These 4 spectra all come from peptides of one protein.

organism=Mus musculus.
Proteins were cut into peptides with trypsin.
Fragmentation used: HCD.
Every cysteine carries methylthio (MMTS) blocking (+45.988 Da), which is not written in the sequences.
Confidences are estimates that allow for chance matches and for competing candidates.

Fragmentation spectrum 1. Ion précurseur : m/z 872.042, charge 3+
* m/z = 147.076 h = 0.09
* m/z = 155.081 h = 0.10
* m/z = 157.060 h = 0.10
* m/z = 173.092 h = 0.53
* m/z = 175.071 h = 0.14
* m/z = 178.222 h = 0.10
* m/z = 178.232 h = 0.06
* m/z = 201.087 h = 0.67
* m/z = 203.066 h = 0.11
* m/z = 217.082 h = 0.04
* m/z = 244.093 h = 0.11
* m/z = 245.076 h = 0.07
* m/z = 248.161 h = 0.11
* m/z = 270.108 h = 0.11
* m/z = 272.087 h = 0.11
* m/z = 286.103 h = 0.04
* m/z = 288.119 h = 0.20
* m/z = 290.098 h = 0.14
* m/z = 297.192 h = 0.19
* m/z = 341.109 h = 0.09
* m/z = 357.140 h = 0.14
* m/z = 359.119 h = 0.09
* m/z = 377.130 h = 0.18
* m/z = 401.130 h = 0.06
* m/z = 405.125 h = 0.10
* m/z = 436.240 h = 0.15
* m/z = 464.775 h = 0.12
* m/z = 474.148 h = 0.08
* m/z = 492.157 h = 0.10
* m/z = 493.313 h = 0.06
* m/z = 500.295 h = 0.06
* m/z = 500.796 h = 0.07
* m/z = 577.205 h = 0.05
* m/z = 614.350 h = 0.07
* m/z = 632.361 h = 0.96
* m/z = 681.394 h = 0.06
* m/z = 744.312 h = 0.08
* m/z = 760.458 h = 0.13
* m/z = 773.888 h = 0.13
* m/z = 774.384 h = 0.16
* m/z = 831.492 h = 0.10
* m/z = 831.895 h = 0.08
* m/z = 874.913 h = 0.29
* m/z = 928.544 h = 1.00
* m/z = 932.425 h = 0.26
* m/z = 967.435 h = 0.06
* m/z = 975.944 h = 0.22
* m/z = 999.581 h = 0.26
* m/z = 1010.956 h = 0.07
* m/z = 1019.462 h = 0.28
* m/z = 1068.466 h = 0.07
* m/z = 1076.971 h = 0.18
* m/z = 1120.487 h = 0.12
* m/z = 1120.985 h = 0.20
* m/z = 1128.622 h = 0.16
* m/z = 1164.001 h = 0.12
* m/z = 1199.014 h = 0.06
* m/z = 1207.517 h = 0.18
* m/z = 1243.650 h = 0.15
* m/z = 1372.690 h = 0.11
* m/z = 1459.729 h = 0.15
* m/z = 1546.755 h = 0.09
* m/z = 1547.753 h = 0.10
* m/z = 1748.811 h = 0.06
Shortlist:
#1 AESSSDSSDSDSSEDEAPAKPVSTTK | confident
Ions assigned: 248.161 (y2), 436.240 (y4), 632.361 (y6), 760.458 (y7), 831.492 (y8), 928.544 (y9), 464.775 (y9^2), 999.581 (y10), 500.295 (y10^2), 1128.622 (y11), 1243.650 (y12), 1372.690 (y13), 1459.729 (y14), 1546.755 (y15), 773.888 (y15^2), 1748.811 (y17), 874.913 (y17^2), 932.425 (y18^2), 975.944 (y19^2), 1019.462 (y20^2), 1076.971 (y21^2), 1120.487 (y22^2), 1164.001 (y23^2), 1207.517 (y24^2), 201.087 (b2), 288.119 (b3), 577.205 (b6), 614.350 (y6-18), 967.435 (y19-17^2), 1068.466 (y21-17^2), 1199.014 (y24-17^2), 270.108 (b3-18), 357.140 (b4-18), 173.092 (a2), 147.076 (int. SS-28), 157.060 (int. SS-18), 175.071 (int. SS), 203.066 (int. SD), 217.082 (int. ES), 245.076 (int. ED), 272.087 (int. SSD-18), 290.098 (int. SSD), 297.192 (int. PAK), 377.130 (int. SSSD), 405.125 (int. DSSD), 493.313 (int. PAKPV), 500.796 (y10^2 isotope), 774.384 (y15^2 isotope), 1120.985 (y22^2 isotope), 1547.753 (y15 isotope)

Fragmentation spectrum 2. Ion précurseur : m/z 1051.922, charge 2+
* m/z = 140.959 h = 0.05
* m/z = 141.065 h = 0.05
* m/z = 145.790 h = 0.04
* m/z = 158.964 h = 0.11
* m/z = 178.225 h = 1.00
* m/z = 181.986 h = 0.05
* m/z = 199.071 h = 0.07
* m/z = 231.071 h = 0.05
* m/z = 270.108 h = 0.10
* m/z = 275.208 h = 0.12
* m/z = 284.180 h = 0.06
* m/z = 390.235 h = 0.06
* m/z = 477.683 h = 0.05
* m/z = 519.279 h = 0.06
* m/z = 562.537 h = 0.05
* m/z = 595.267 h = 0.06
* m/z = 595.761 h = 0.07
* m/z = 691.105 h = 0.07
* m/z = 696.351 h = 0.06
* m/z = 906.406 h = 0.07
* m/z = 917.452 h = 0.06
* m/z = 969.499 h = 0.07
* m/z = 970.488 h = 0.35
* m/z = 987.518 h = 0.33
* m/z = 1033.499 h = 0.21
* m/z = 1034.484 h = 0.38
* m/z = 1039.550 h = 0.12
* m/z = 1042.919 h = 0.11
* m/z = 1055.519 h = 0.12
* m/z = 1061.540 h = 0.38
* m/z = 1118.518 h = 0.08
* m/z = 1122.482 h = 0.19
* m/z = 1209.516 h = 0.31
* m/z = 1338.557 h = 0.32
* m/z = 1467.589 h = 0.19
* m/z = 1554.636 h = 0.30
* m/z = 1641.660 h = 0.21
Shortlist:
#1 ASESSSSEESSEEEEEDKK | confident
Ions assigned: 275.208 (y2), 390.235 (y3), 519.279 (y4), 906.406 (y7), 1122.482 (y9), 1209.516 (y10), 1338.557 (y11), 1467.589 (y12), 1554.636 (y13), 1641.660 (y14), 141.065 (b2-18), 270.108 (b3-18), 1042.919 (precursor-18^2)

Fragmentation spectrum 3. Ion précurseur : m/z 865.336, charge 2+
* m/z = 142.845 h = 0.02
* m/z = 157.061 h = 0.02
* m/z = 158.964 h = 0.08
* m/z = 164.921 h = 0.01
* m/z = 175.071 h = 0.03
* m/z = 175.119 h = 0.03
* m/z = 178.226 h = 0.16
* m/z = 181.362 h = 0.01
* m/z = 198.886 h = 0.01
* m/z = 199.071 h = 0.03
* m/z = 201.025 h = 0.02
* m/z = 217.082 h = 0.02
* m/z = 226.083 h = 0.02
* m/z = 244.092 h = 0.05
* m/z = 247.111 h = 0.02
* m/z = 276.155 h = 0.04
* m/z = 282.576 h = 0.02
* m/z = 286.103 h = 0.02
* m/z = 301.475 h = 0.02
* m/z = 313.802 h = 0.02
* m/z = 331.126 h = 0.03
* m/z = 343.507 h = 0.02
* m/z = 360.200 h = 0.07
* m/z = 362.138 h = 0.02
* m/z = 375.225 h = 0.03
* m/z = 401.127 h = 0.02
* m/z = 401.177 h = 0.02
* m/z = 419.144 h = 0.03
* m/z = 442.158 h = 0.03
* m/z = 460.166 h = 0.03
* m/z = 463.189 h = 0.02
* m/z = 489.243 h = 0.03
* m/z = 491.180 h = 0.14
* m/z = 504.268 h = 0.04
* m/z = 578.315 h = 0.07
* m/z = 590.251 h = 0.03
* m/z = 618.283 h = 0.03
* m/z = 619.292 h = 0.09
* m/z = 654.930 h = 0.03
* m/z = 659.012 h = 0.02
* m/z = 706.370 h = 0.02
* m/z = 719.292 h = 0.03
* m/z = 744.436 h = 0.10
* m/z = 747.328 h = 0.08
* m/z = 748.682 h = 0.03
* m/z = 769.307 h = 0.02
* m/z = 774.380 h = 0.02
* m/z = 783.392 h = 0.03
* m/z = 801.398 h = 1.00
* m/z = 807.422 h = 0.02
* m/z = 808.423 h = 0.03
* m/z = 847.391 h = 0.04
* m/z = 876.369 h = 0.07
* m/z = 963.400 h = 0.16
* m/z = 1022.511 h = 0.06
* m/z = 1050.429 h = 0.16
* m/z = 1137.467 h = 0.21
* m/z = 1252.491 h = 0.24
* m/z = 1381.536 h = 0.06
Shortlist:
#1 SSSSEDSSSEEEEGQR | confident
Ions assigned: 175.119 (y1), 360.200 (y3), 489.243 (y4), 618.283 (y5), 747.328 (y6), 876.369 (y7), 963.400 (y8), 1050.429 (y9), 1137.467 (y10), 1252.491 (y11), 1381.536 (y12), 175.071 (b2), 157.061 (b2-18), 244.092 (b3-18), 331.126 (b4-18), 460.166 (b5-18), 419.144 (int. SSED)

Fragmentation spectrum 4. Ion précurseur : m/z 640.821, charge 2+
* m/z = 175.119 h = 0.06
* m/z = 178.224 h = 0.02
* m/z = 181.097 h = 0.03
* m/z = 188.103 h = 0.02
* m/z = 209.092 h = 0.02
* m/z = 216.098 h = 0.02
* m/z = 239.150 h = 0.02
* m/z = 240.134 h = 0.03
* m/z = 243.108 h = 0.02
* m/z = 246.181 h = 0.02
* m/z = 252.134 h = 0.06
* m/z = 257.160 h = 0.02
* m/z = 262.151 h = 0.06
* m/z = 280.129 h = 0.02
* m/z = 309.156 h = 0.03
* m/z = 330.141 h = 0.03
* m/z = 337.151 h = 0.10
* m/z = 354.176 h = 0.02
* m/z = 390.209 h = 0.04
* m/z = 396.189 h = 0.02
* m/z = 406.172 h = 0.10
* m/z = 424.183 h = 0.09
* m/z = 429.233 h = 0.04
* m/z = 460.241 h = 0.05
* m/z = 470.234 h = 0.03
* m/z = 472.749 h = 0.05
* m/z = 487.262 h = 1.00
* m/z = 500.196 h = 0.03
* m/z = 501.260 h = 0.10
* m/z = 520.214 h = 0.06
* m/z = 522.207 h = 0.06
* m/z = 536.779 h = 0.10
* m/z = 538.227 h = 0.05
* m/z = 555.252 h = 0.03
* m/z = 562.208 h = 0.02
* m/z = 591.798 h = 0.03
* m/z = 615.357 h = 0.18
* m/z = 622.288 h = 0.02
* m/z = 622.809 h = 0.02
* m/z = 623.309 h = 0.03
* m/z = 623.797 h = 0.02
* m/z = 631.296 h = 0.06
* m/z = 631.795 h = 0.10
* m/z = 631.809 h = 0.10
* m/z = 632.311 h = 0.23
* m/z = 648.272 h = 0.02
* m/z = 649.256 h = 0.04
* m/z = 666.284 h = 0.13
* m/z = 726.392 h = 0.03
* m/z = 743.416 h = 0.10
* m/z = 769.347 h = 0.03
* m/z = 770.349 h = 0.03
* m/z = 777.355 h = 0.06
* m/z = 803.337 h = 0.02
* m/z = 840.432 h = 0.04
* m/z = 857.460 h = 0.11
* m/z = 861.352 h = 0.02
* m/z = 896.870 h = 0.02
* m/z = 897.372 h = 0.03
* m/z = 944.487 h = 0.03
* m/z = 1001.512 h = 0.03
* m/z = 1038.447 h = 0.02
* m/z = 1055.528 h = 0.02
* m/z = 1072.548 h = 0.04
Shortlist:
#1 [-17.0265]-QPAGSNQKPQSR | confident
Ions assigned: 175.119 (y1), 262.151 (y2), 390.209 (y3), 487.262 (y4), 615.357 (y5), 743.416 (y6), 857.460 (y7), 429.233 (y7^2), 944.487 (y8), 472.749 (y8^2), 1001.512 (y9), 501.260 (y9^2), 1072.548 (y10), 536.779 (y10^2), 209.092 (b2), 280.129 (b3), 337.151 (b4), 424.183 (b5), 538.227 (b6), 666.284 (b7), 470.234 (y4-17), 726.392 (y6-17), 840.432 (y7-17), 1055.528 (y10-17), 406.172 (b5-18), 520.214 (b6-18), 648.272 (b7-18), 649.256 (b7-17), 777.355 (b8-17), 181.097 (a2), 252.134 (a3), 309.156 (a4), 396.189 (a5), 632.311 (precursor-17^2), 188.103 (int. QS-28), 216.098 (int. QS), 243.108 (int. NQ), 257.160 (int. QK), 330.141 (int. SNQ), 555.252 (int. PAGSNQ)

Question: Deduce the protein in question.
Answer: Nucleolar and coiled-body phosphoprotein 1 (Nolc1, E9Q5C9).

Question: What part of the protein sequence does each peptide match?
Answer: ASESSSSEESSEEEEEDKK (128-146), SSSSEDSSSEEEEGQR (273-288), AESSSDSSDSDSSEDEAPAKPVSTTK (368-393), QPAGSNQKPQSR (414-425).

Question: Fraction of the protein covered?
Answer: 73 of 702 residues; coverage 10%.